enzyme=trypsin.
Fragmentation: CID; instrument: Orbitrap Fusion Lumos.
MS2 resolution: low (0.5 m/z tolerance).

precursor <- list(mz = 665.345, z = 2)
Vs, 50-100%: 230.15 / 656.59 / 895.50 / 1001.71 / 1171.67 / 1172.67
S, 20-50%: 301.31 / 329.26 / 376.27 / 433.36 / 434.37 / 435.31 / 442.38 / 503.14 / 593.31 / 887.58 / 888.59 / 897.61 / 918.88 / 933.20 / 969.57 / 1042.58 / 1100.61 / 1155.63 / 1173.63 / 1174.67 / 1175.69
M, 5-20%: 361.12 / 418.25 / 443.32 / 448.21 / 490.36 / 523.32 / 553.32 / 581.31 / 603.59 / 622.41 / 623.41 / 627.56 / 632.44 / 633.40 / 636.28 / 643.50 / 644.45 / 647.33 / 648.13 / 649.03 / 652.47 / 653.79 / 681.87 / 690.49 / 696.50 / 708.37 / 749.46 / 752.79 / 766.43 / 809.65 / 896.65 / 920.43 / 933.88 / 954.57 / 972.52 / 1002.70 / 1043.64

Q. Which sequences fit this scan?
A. (tmt)-MGYANEFLR (99%)

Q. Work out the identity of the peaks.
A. 418.25 b2, 435.31 y3, 553.32 a3, 581.31 b3, 652.47 b4, 656.59 prec-H2O^2, 749.46 y6, 766.43 b5, 895.50 b6, 896.65 b6 iso1, 969.57 y8, 1042.58 b7, 1043.64 b7 iso1, 1155.63 b8

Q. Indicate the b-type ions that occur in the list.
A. b2, b3, b4, b5, b6, b7 and b8.

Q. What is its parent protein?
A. Polyhomeotic-like protein 3 (PHC3, Q8NDX5), residues 791 to 799.

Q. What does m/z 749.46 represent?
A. m/z 749.46 is y6: the last 6 residues (ANEFLR), charge 1+.

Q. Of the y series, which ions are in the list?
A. y3, y6 and y8.